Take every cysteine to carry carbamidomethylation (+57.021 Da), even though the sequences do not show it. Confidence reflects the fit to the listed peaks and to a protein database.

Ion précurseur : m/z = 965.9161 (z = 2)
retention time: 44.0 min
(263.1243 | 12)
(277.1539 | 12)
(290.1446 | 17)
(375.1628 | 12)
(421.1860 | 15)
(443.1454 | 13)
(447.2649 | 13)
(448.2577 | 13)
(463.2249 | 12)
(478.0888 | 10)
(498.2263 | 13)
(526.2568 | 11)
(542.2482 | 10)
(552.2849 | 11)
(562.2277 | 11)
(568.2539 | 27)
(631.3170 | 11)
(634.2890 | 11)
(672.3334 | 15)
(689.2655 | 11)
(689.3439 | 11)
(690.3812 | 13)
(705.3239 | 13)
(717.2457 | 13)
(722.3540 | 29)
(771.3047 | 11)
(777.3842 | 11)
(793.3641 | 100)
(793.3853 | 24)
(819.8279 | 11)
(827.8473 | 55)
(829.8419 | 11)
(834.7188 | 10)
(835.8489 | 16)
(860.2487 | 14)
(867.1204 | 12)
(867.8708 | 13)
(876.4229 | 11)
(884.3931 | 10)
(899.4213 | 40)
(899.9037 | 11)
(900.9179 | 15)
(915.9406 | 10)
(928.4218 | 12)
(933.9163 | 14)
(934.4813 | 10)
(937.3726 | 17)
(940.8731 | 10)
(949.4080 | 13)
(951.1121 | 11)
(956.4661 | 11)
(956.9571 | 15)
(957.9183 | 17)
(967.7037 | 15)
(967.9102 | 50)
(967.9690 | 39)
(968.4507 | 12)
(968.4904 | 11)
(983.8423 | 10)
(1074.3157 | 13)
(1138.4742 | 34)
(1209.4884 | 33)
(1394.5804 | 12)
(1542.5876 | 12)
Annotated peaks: y2 (290.1446), y3 (421.1860), y4 (568.2539), y7 (793.3641), y11 (1209.4884), y13 (1394.5804), y14^2 (771.3047), y15^2 (827.8473), y16^2 (884.3931), b2 (277.1539), b6 (722.3540), b10 (1138.4742), y13-NH3^2 (689.2655), b5-NH3 (634.2890), b6-NH3 (705.3239), b8-NH3 (949.4080), parent-CH4SO^2 (933.9163)
Sequence: YIIM[Oxidation]NADEGDPGAFMDR (confident, 99%)
Formula: C82H123N21O29S2 | Precursor error: -3.1 ppm | Intensity explained: 38% | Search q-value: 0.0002 | Protein's organism: Candidatus Lokiarchaeum | Precursor neutral mass: 1929.818 Da | Order not shown by the fragments: N5-A6, D7-D10, P11-A13, D16-R17

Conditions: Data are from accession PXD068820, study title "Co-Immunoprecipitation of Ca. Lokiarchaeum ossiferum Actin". Sample origin: Candidatus Lokiarchaeum ossiferum. Recorded for this sample: material: formaldehyde-crosslinked cell lysate; treatment: IgG beads (control); extract: immunoprecipitation, on-bead digest. Protease: trypsin. The measurements were made on timsTOF HT.